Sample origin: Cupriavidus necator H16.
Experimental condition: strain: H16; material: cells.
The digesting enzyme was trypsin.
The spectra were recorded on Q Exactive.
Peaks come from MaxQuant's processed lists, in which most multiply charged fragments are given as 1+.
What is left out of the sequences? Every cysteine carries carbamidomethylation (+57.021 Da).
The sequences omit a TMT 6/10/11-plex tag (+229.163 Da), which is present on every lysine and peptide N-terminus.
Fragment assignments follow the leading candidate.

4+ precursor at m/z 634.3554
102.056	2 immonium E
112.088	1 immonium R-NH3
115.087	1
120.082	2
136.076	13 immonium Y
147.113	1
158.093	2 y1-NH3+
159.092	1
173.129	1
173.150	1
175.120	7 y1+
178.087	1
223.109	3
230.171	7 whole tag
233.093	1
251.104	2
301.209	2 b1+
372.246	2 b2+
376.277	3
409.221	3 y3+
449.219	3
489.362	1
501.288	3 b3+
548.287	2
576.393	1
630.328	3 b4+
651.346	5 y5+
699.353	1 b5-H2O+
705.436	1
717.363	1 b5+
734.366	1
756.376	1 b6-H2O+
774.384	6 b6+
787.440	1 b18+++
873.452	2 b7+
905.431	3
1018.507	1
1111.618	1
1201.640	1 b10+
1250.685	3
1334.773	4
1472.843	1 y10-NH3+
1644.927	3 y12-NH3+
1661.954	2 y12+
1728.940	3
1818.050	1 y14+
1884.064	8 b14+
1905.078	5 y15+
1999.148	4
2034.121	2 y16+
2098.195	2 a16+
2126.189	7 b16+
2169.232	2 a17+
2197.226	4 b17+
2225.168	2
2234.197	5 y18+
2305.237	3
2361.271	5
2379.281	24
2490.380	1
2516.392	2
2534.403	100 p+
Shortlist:
1. AAEESGVATRPIKDLEAYR: very strong
Molecular formula: C105[13C]8H186N28[15N]2O35
Monoisotopic mass: 2533.3906 Da
Intensity explained: 71%
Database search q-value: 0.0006
Species: Cupriavidus necator
Order not shown by the fragments: A8-R10, P11-D14, L15-E16